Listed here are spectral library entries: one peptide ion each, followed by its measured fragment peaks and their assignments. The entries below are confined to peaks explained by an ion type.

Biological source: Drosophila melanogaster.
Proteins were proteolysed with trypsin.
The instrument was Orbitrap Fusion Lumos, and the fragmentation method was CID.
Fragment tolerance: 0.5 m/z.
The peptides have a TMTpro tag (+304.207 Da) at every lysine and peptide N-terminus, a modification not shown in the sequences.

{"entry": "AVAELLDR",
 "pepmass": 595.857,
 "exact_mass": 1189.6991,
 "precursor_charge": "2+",
 "x": [1017.56,1016.63,901.61,815.46,789.37,788.43,716.43,675.44,587.00,546.54,517.51,516.34,475.42,376.23,175.10],
 "I": [80,501,57,92,32,152,55,302,999,86,63,268,94,123,81],
 "ann": ["b7 iso1","b7","b6","y7","b5 iso1","b5","y6","b4","p-H2O^2","b3","y4 iso1","y4","b2","b1","y1"]}
ID confidence: confident

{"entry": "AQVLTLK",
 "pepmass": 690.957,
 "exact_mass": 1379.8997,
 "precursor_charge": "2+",
 "x": [1005.73,930.60,912.69,877.70,817.54,779.55,778.60,716.54,681.99,665.52,603.39,564.49,505.41,504.31,451.37,376.32],
 "I": [231,246,197,151,192,67,327,351,999,403,356,192,65,164,571,192],
 "ann": ["y6","b6","b6-H2O","y5","b5","y4 iso1","y4","b4","p-H2O^2","y3","b3","y2","b2 iso1","b2","y1","b1"]}
ID confidence: confident